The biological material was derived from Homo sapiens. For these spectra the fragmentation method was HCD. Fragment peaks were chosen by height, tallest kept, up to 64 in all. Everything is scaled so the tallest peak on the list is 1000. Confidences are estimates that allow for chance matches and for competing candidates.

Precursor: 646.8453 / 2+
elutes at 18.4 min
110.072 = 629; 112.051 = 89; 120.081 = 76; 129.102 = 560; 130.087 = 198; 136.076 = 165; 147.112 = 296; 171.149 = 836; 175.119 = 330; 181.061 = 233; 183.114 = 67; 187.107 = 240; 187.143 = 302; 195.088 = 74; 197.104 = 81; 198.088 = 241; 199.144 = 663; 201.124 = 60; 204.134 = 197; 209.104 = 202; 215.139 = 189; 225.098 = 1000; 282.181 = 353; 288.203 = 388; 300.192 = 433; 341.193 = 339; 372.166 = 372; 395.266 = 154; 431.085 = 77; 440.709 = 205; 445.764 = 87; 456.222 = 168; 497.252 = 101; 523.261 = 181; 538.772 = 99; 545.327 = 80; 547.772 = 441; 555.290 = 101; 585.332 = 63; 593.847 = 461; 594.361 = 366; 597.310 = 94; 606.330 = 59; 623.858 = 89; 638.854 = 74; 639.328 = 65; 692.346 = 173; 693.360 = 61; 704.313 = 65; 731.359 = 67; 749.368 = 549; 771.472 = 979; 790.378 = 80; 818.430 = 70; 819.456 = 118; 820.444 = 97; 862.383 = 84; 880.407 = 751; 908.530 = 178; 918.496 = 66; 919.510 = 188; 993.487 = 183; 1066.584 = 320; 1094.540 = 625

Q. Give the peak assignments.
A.
147.112  y1 +K
204.134  y2 +G
341.193  y3 +H
456.222  y4 +D
555.290  y5 +V
692.346  y6 +H
749.368  y7 +G
880.407  y8 +M
440.709  y8++
993.487  y9 +I
497.252  y9++
1094.540  y10 +T
547.772  y10++
597.310  y11++ +V
199.144  b2 +VV
300.192  b3 +T
129.102  y1-H2O
130.087  y1-NH3
187.107  y2-NH3
731.359  y7-H2O
538.772  y10-H2O++
282.181  b3-H2O
395.266  b4-H2O
819.456  b8-H2O
171.149  a2
183.114  internal VT-H2O
187.143  internal TI-CO
195.088  internal GH
201.124  internal VT
215.139  internal TI
110.072  H immonium

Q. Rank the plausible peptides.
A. VVTIMGHVDHGK (99%)